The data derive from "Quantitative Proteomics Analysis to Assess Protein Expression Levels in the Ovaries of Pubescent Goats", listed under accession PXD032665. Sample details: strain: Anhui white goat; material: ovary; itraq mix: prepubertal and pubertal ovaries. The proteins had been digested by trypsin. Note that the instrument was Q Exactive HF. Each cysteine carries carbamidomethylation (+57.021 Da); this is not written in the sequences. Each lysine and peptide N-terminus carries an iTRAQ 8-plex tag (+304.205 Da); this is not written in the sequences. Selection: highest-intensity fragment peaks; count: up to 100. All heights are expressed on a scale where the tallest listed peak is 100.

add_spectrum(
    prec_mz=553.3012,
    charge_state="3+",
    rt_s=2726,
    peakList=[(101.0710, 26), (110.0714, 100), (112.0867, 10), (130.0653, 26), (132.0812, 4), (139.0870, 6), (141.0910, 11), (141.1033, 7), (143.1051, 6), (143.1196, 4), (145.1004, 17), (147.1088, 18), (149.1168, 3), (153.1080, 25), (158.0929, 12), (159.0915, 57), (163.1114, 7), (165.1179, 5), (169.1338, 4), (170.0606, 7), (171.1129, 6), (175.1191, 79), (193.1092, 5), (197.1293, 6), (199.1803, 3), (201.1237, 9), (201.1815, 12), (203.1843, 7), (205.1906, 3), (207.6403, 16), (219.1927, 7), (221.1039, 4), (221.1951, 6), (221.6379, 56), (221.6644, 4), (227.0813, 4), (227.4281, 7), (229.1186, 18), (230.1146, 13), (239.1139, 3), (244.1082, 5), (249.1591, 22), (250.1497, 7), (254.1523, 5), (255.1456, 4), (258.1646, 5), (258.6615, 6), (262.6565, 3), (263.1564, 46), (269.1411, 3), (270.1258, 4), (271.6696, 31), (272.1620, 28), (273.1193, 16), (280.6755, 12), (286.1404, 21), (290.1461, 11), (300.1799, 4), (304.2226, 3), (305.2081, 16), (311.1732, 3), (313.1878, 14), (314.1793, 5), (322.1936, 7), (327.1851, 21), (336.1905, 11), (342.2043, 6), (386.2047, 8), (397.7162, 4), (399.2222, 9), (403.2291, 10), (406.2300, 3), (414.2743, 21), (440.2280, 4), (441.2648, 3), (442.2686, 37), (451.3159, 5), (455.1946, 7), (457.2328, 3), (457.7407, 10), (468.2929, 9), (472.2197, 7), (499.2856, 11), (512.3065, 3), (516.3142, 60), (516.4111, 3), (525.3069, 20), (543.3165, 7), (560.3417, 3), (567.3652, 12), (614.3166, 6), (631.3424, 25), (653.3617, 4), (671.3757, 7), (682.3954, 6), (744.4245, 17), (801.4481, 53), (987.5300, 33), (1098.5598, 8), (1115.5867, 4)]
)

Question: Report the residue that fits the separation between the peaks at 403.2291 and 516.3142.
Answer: For a gap of 113.0851, the match is leucine or isoleucine (L/I), with residue mass 113.0841.

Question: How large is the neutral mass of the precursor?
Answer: 1656.882 Da, which is the difference m/z − 1.00728 multiplied by 3.

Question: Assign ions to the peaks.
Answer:
- 110.0714: imm(H)
- 175.1191: y(1)
- 516.3142: y(4)
- 159.0915: imm(W)
- 221.6379: b(1)++
- 801.4481: y(7)
- 263.1564: b(2)-H2O++
- 442.2686: b(1)
- 987.5300: y(8)
- 272.1620: b(2)++
- 101.0710: imm(Q)
- 631.3424: y(5)
- 414.2743: a(1)
- 286.1404: int. GLD
- 327.1851: b(3)-H2O++
- 525.3069: b(2)-H2O
- 229.1186: int. LD
- 744.4245: y(6)
- 273.1193: y(2)-NH3
- 230.1146: int. TQ
- 158.0929: y(1)-NH3
- 336.1905: b(3)++
- 499.2856: y(4)-NH3
- 290.1461: y(2)
- 403.2291: y(3)
- 112.0867: imm(R-NH3)
- 457.7407: b(5)++
- 399.2222: int. GLDL
- 201.1237: int. LD-CO
- 1098.5598: y(9)-NH3
- 386.2047: y(3)-NH3
- 250.1497: y(4)-NH3++
- 671.3757: b(3)
- 472.2197: int. WGLD
- 543.3165: b(2)
- 171.1129: int. GL
- 614.3166: y(5)-NH3
- 258.6615: y(4)++
- 342.2043: int. LDL
- 244.1082: int. WG
- 1115.5867: y(9)
- 653.3617: b(3)-H2O
- 143.1196: int. GL-CO

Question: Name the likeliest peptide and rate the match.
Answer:
  HTQWGLDLLDR	99%